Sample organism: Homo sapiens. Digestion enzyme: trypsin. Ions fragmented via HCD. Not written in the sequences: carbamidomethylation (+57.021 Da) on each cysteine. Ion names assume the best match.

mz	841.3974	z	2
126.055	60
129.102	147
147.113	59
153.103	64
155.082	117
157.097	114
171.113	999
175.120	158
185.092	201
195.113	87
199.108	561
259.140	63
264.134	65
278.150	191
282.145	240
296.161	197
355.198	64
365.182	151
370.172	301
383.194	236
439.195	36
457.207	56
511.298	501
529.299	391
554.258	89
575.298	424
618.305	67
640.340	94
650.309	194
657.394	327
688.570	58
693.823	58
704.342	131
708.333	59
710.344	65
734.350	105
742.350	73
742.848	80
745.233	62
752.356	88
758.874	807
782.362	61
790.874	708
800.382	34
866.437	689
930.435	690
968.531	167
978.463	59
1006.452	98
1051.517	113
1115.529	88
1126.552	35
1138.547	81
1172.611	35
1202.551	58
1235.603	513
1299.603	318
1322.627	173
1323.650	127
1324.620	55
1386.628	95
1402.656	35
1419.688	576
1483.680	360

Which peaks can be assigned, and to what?
171.11,a2
758.87,y15-CH4SO(2+)
790.87,y15(2+)
930.44,y8
866.44,y8-CH4SO
1419.69,y14-CH4SO
199.11,b2
1235.60,y12-CH4SO
511.30,y5-CH4SO
575.30,y5
1483.68,y14
1299.60,y12
370.17,int(PSGQ)
282.15,int(PPS)
383.19,b4
185.09,int(PS)
296.16,b3
650.31,y12(2+)
278.15,b3-H2O
175.12,y1
365.18,b4-H2O
704.34,y6
155.08,int(PG)
157.10,int(PS-CO)
1051.52,y10-CH4SO
734.35,b8-H2O
1386.63,y13
640.34,y6-CH4SO
554.26,int(PSPSGQ)
1115.53,y10
752.36,b8
195.11,int(PP)
1138.55,y11-CH4SO
742.85,y14(2+) isotope
742.35,y14(2+)
618.31,y12-CH4SO(2+)
710.34,y14-CH4SO(2+)
264.13,int(PPS-H2O)
355.20,a4
782.36,y15-NH3(2+)
978.46,b10
1202.55,y11
693.82,y13(2+)
457.21,y8-NH3(2+)

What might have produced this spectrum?
TPPSPSGQPEEPGM[+15.9949]VR
P(correct): 99%

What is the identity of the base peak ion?
The ion a2 gives the peak at m/z 171.113; it corresponds to the first 2 residues (TP), charge 1+, minus CO.